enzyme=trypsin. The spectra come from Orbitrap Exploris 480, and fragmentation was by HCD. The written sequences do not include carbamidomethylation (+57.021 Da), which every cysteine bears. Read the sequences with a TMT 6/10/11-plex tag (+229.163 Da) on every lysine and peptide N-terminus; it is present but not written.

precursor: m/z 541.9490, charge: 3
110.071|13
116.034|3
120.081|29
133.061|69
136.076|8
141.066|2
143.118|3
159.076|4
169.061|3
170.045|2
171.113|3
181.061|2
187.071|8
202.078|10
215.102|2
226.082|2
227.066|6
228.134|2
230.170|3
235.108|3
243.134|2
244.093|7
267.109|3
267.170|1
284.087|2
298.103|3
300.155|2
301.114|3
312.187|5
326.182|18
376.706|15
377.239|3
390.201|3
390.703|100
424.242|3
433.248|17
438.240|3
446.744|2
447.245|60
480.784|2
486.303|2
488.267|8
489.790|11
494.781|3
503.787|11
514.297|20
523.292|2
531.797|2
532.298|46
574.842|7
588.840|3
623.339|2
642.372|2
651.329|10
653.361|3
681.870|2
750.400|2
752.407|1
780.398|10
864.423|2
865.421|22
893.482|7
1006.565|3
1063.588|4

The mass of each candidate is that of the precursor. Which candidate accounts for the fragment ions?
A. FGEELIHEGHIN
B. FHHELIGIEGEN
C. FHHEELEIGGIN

B (FHHELIGIEGEN).

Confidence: almost certain
Explained peaks:
  110.071 immonium H
  116.034 y1-NH3
  120.081 immonium F
  133.061 y1
  143.118 IG-CO internal
  159.076 EG-CO internal
  169.061 EG-H2O internal
  171.113 IG internal
  187.071 EG internal
  230.170 cleaved tag
  243.134 EL internal
  244.093 y2-H2O
  267.109 HE internal
  300.155 GIE internal
  301.114 y3-H2O
  326.182 b3++
  377.239 b1
  390.703 b4++
  438.240 b5-H2O++
  447.245 b5++
  486.303 a2
  494.781 b6-H2O++
  503.787 b6++
  514.297 b2
  523.292 b7-H2O++
  532.298 b7++
  588.840 b8++
  653.361 b9++
  681.870 b10++
  752.407 a4
  780.398 b4
  893.482 b5
  1006.565 b6
  1063.588 b7